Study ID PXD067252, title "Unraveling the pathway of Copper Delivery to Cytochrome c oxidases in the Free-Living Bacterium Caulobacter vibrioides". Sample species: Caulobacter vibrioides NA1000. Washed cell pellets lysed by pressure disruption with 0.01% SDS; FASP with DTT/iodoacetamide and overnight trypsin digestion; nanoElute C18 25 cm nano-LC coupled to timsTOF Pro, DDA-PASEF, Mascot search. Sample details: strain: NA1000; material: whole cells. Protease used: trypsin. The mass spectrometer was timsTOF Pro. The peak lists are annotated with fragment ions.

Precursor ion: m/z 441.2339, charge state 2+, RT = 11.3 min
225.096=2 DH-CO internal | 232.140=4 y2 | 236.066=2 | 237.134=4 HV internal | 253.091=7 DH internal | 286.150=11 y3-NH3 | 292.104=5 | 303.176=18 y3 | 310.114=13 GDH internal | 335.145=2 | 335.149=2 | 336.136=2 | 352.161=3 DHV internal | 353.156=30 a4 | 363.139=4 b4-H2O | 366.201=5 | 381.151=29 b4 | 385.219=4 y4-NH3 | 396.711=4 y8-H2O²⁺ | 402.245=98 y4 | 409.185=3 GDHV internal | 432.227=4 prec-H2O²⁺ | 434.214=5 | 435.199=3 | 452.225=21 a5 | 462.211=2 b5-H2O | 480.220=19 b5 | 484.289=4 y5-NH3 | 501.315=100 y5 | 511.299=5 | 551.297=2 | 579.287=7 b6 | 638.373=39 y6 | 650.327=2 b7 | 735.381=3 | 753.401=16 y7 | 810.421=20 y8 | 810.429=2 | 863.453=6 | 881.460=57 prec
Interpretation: AGDHVVAGR [0.99]
Modified residues: none
Elemental formula: C36H60N14O12
Backbone bonds with an ion: 7 of 8
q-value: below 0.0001
Source protein: O-succinylhomoserine sulfhydrylase (metZ, A0A0H3C9I9)
Location: 102-110
Precursor neutral mass: 880.453 Da
Order not fixed by the main ion series: G8-R9